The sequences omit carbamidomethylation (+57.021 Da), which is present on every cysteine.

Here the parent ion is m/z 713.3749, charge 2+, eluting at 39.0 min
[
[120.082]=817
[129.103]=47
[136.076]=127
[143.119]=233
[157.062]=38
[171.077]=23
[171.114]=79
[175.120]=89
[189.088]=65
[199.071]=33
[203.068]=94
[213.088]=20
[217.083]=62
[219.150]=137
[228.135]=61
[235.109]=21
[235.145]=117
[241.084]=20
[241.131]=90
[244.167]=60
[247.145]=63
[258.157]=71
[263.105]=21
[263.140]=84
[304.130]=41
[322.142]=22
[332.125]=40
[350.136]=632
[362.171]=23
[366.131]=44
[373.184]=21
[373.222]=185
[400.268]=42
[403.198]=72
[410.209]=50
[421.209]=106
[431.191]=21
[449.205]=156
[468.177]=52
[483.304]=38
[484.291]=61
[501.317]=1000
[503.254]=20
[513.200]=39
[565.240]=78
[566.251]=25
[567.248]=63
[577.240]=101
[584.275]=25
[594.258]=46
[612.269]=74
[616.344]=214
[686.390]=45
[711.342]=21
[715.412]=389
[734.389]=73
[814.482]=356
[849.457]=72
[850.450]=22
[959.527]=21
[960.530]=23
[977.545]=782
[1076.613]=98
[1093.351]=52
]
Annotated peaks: 244.167 [y2+]; 400.268 [y3+]; 501.317 [y4+]; 616.344 [y5+]; 715.412 [y6+]; 814.482 [y7+]; 977.545 [y8+]; 1076.613 [y9+]; 203.068 [b2+]; 350.136 [b3+]; 449.205 [b4+]; 612.269 [b5+]; 711.342 [b6+]; 129.103 [y1-H2O+]; 483.304 [y4-H2O+]; 484.291 [y4-NH3+]; 959.527 [y8-H2O+]; 332.125 [b3-H2O+]; 431.191 [b4-H2O+]; 594.258 [b5-H2O+]; 322.142 [a3+]; 421.209 [a4+]; 584.275 [a5+]; 189.088 [internal-DT-CO]; 199.071 [internal-DT-H2O]; 217.083 [internal-DT]; 219.150 [internal-FV-CO]; 235.109 [internal-DF-CO]; 235.145 [internal-VY-CO]; 247.145 [internal-FV]; 258.157 [internal-TR]; 263.105 [internal-DF]; 263.140 [internal-VY]; 362.171 [internal-DFV]; 373.184 [internal-DTR]; 410.209 [internal-FVY]; 120.082 [imm(F)]; 136.076 [imm(Y)]; 960.530 [y8-H2O+ isotope]
Rank 1: SDFVYVVDTRPK
Certainty: very strong, 99%
Alternative assignments: none
Modifications: none; Calculated mass: 1424.7300 Da; Mass error: +3.7 ppm; Matched intensity: 79%; Cleavages seen: 9 of 11; Protein: Phosphatidylinositol-3-phosphate phosphatase MTMR7 (MTMR7, Q9Y216); Organism: Homo sapiens; Observed mass: 1424.735 Da; Residues whose order the peaks leave open: S1-D2, P11-K12

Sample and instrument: Taxonomy: Homo sapiens. The technique used to fragment the peptides was HCD.